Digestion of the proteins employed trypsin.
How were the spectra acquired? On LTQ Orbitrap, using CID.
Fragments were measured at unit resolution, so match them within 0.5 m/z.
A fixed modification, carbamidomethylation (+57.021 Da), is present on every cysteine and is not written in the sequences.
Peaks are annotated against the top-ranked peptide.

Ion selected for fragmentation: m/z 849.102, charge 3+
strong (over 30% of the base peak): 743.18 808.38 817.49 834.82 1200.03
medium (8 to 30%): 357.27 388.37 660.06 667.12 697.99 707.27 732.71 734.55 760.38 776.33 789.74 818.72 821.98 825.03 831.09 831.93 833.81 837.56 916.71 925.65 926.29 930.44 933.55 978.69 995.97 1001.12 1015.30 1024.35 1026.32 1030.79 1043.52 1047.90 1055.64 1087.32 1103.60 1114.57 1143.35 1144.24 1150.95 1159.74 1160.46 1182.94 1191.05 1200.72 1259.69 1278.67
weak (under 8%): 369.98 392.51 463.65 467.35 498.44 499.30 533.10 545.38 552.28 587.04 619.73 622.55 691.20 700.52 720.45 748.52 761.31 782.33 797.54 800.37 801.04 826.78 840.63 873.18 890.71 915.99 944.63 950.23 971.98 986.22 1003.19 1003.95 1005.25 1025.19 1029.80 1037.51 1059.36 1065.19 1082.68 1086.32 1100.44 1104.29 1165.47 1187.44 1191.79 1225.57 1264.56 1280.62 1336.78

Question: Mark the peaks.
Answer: 357.27 = b3; 388.37 = y3; 720.45 = b6; 743.18 = b14-H2O²⁺; 760.38 = y6; 761.31 = y6+i; 808.38 = b15²⁺; 817.49 = y7; 930.44 = y8; 933.55 = b8; 1015.30 = b19²⁺; 1043.52 = y9; 1103.60 = b10; 1114.57 = y10; 1159.74 = y21²⁺; 1200.03 = b22²⁺

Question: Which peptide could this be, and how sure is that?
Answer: NIEDTM[Oxidation]NVAVVQTALLGNEEQIK
P(correct): 99%

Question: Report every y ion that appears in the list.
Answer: y3, y6, y7, y8, y9, y10 and y21.

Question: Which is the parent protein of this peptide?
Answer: 69 kDa paraflagellar rod protein (PFRA, P22225), residues 184 to 206; it is shared, with other genes numbering 1.

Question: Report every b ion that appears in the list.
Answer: b3, b6, b8, b10, b15, b19 and b22.